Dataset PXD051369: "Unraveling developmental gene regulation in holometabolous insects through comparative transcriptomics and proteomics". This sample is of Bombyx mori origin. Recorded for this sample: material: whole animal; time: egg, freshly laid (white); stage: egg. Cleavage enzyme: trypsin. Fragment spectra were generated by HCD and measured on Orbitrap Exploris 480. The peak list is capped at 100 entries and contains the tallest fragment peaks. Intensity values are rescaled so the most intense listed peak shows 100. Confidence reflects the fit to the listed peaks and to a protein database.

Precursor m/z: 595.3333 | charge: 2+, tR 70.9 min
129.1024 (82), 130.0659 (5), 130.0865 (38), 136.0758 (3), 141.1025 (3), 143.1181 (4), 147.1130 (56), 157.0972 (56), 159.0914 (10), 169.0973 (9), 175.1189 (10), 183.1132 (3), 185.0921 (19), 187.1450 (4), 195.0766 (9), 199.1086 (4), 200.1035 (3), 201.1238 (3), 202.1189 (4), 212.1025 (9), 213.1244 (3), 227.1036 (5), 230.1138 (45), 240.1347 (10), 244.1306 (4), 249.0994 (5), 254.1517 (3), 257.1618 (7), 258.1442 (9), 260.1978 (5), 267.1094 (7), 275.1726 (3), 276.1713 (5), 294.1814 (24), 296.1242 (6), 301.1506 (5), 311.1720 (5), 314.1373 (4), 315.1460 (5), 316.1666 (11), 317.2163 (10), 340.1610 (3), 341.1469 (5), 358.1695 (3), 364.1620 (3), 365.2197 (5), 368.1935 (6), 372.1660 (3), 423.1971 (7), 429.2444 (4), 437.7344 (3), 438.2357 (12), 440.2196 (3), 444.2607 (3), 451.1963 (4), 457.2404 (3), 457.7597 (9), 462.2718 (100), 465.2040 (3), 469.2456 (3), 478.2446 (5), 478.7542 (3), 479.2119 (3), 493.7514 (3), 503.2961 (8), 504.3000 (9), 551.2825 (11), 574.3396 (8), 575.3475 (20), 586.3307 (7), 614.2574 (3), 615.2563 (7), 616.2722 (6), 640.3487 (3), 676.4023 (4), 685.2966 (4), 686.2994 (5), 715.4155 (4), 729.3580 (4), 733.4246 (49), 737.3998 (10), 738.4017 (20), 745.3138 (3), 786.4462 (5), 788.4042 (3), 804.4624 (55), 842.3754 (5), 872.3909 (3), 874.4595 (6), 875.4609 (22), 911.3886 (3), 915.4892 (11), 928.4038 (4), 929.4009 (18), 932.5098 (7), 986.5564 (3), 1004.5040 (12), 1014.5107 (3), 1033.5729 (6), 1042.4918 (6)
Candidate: GVTQAGTLPAFK (confident)
Modified residues: none
Molecular formula: C54H88N14O16
Bonds covered: 9 of 11
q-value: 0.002
Residues whose order the peaks leave open: G1-V2, T7-L8
Labelled peaks: y1 +K (147.1130), y2 +F (294.1814), y3 +A (365.2197), y4 +P (462.2718), y6 +TL (676.4023), y7 +G (733.4246), y8 +A (804.4624), y10 +TQ (1033.5729), b2 +GV (157.0972), b3 +T (258.1442), b5 +QA (457.2404), y1-NH3 (130.0865), y2-H2O (276.1713), y4-H2O (444.2607), y7-H2O (715.4155), y8-H2O (786.4462), y9-NH3 (915.4892), y9-H2O++ (457.7597), b3-H2O (240.1347), b4-H2O (368.1935), a2 (129.1024), a5 (429.2444), parent-H2O++ (586.3307), internal PA-CO (141.1025), internal PA (169.0973), internal VT-H2O (183.1132), internal QA (200.1035), internal VT (201.1238), internal TQ-CO (202.1189), internal TQ-H2O (212.1025), internal TQ (230.1138), internal TQA (301.1506), internal PAF (316.1666), internal TQAG (358.1695)